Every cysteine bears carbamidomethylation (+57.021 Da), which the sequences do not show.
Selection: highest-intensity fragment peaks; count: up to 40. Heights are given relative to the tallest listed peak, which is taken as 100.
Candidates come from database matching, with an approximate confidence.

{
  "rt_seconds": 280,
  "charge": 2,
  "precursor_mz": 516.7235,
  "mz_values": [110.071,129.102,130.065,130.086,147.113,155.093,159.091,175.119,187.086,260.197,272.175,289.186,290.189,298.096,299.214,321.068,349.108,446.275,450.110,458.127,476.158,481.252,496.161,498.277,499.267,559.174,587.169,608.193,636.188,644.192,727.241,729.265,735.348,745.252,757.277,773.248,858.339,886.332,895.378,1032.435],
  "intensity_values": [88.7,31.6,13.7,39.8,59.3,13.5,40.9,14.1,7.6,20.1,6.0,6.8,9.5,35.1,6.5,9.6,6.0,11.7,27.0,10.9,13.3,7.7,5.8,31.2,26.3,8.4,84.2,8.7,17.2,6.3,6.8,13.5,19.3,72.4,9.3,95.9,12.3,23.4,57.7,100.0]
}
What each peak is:
| m/z | ion |
|---|---|
| 147.11 | y1 |
| 260.20 | y2 |
| 446.28 | y3 |
| 735.35 | y5 |
| 895.38 | y6 |
| 298.10 | b2 |
| 458.13 | b3 |
| 587.17 | b4 |
| 773.25 | b5 |
| 886.33 | b6 |
| 129.10 | y1-H2O |
| 130.09 | y1-NH3 |
| 559.17 | a4 |
| 745.25 | a5 |
| 858.34 | a6 |
| 1032.44 | precursor |
| 321.07 | CC internal |
| 450.11 | CCE internal |
| 476.16 | CEW internal |
| 636.19 | CCEW internal |
| 110.07 | imm H |
| 159.09 | imm W |
Hits:
  HCCEWIK (prob. 99%)
Modified residues: only the fixed ones
Chemical formula: C44H65N13O12S2
Calculated monoisotopic mass: 1031.4317 Da
Precursor error: +0.7 ppm
Cleavages seen: 6 of 6
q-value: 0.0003
Observed mass: 1031.432 Da

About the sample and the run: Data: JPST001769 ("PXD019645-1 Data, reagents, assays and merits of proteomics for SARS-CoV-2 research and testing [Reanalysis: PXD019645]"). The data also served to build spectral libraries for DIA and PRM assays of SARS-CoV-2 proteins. Digestion of the proteins employed trypsin. MS used: Orbitrap Fusion Lumos.